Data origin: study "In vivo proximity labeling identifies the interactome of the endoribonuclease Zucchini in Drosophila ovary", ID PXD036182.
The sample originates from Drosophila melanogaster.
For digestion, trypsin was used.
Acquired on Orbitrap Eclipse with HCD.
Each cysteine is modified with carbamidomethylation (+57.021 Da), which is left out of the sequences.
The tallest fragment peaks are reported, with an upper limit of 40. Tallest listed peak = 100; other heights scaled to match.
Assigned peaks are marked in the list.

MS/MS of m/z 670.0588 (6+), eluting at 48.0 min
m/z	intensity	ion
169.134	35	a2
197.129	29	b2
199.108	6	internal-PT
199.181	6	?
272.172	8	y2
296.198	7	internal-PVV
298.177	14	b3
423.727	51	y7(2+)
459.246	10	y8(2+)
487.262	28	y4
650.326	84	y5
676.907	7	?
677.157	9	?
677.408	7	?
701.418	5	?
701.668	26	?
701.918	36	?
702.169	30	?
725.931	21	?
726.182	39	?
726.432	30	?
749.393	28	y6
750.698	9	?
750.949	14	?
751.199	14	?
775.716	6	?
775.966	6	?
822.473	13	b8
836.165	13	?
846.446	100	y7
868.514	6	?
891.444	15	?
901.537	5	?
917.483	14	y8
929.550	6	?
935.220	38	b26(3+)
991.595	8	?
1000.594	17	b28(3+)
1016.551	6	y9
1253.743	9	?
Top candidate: VPTPLSLNPVYVKVYKPGKKIEAPLAPVVAPVYSQPR, 90%
Modified residues: none; Chemical formula: C191H308N46O48; Calculated mass: 4014.3074 Da; Explained intensity: 60%; Taxon: Drosophila melanogaster; Observed mass: 4014.309 Da; Order taken from the database: V1-P2, P4-N8, P9-A26, P27-V28, S34-Q35, P36-R37